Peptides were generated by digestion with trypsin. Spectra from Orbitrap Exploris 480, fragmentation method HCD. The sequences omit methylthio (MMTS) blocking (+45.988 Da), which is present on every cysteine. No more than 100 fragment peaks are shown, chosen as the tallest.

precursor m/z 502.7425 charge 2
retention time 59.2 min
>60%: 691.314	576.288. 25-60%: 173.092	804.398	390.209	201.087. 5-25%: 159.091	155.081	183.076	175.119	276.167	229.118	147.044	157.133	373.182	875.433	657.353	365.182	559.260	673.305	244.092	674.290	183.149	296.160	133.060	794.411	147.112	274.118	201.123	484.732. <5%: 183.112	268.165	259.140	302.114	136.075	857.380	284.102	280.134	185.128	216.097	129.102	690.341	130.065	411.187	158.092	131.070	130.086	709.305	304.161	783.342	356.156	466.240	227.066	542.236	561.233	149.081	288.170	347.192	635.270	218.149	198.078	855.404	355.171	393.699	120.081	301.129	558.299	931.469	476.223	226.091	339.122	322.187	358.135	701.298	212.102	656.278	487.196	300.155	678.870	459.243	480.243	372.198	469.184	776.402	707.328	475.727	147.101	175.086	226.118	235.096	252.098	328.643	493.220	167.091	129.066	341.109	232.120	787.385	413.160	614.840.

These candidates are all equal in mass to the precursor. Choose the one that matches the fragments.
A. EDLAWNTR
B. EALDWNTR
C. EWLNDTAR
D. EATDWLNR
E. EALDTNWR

(B)

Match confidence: 99%
Identified fragments:
- 157.133: int(AL-CO)
- 158.092: y1-NH3+
- 159.091: imm. W
- 173.092: a2+
- 175.119: y1+
- 183.076: b2-H2O+
- 185.128: int(AL)
- 201.087: b2+
- 201.123: int(LD-CO)
- 216.097: int(NT)
- 229.118: int(LD)
- 259.140: y2-NH3+
- 274.118: int(DW-CO)
- 276.167: y2+
- 280.134: y4-NH3++
- 296.160: b3-H2O+
- 300.155: int(ALD)
- 301.129: int(WN)
- 302.114: int(DW)
- 372.198: y3-H2O+
- 373.182: y3-NH3+
- 390.209: y3+
- 393.699: y6-H2O++
- 411.187: b4-H2O+
- 559.260: y4-NH3+
- 576.288: y4+
- 673.305: y5-H2O+
- 674.290: y5-NH3+
- 691.314: y5+
- 804.398: y6+
- 875.433: y7+